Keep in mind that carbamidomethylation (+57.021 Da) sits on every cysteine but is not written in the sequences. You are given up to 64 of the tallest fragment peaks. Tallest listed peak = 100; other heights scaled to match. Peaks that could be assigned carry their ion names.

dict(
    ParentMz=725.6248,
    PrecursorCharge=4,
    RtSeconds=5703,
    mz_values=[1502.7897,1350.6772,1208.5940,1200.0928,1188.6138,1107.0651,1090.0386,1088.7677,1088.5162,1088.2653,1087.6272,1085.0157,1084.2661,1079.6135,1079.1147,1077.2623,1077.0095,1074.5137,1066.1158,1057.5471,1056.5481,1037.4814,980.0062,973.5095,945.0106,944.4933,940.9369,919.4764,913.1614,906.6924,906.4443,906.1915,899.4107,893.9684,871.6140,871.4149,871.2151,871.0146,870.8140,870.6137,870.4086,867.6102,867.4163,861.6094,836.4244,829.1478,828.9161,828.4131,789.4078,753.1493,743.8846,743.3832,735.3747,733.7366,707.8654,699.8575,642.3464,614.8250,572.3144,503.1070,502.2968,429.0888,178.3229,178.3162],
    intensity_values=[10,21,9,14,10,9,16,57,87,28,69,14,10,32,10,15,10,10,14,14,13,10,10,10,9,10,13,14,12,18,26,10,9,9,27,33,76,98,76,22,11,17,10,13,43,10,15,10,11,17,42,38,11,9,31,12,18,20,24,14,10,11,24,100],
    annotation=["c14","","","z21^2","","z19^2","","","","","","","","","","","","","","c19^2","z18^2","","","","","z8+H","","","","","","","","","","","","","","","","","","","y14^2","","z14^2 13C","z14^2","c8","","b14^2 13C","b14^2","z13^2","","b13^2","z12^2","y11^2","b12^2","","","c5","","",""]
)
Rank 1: EAGVKEGTEITLWAMPVQRPYNPNAK (prob. 0.90)
Modifications: none | Elemental formula: C129H203N35O39S | Error: +0.1 ppm | Intensity explained: 22% | Bonds covered: 8 of 25 | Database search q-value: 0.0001 | Measured neutral mass: 2898.470 Da

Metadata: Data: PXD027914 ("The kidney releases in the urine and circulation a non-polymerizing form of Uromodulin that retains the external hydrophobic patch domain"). Sample conditions: organism: Homo sapiens; method: Orbitrap Fusion Lumos, trypsin digest, EThcD. Protease for the digest: trypsin. Fragmentation used: EThcD.